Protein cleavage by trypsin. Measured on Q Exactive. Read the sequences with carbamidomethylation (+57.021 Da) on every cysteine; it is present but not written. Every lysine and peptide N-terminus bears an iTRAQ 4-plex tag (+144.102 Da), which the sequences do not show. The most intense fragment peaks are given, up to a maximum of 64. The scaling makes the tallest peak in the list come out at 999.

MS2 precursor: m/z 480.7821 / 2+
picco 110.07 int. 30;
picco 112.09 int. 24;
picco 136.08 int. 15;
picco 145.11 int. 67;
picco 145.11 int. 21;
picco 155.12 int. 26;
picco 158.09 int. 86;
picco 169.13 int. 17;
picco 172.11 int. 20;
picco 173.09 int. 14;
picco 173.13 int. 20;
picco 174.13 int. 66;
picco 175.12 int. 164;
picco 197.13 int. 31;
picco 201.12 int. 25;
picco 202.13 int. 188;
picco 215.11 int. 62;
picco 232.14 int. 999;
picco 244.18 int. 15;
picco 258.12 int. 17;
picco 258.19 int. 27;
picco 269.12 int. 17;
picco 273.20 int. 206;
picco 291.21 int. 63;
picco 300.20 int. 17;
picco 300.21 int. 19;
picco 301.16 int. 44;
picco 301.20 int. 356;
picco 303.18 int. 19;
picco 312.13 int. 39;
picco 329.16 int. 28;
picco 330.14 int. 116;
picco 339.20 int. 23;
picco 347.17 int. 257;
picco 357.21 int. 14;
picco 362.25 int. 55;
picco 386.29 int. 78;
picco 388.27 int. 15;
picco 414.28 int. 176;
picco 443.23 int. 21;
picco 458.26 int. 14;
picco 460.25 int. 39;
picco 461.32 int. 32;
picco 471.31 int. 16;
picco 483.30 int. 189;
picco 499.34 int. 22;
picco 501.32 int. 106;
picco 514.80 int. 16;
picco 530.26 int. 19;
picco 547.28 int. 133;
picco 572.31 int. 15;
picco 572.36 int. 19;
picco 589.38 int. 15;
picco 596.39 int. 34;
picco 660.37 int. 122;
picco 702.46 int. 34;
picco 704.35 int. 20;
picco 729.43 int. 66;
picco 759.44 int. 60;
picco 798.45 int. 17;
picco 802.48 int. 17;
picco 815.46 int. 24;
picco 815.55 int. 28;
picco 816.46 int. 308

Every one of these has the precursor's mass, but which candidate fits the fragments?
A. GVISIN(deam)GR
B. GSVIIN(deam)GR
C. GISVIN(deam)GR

A, that is, GVISIN(deam)GR. A count of matched b and y ions gives 12 for A, 8 for B and 8 for C.

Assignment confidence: high
Fragment matches:
175.12  y1
232.14  y2
347.17  y3
460.25  y4
547.28  y5
660.37  y6
759.44  y7
202.13  b1
301.20  b2
414.28  b3
501.32  b4
729.43  b6
158.09  y1-NH3
215.11  y2-NH3
329.16  y3-H2O
330.14  y3-NH3
443.23  y4-NH3
530.26  y5-NH3
483.30  b4-H2O
596.39  b5-H2O
174.13  a1
273.20  a2
386.29  a3
173.13  int. IS-CO
201.12  int. IS
112.09  immonium R-NH3
145.11  cleaved tag